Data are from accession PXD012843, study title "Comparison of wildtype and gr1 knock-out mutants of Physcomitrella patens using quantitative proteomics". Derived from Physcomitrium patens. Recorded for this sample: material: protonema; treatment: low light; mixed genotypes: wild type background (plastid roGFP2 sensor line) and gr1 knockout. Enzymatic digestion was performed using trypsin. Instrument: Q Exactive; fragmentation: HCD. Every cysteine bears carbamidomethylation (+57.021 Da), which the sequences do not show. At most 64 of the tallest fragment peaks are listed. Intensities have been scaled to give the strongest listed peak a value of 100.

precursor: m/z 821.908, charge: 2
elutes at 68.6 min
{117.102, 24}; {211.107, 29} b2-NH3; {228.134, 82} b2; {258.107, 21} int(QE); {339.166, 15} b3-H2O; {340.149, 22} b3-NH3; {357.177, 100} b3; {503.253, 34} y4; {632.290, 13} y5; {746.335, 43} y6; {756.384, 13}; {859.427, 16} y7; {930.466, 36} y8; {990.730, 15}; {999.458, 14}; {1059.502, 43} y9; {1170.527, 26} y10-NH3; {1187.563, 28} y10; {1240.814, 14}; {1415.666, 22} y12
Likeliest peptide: VQEVQEAINENNQK
Chance of being right: 99%
Other possibilities: none in contention
Modifications: none
Theoretical neutral mass: 1641.7958 Da
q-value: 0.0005
Source protein: Uncharacterized protein (LOC112293626, A0A2K1J972)
Protein positions: 124-137
Species: Physcomitrium patens
Observed mass: 1641.801 Da
Residues whose order the peaks leave open: V1-Q2, N11-K14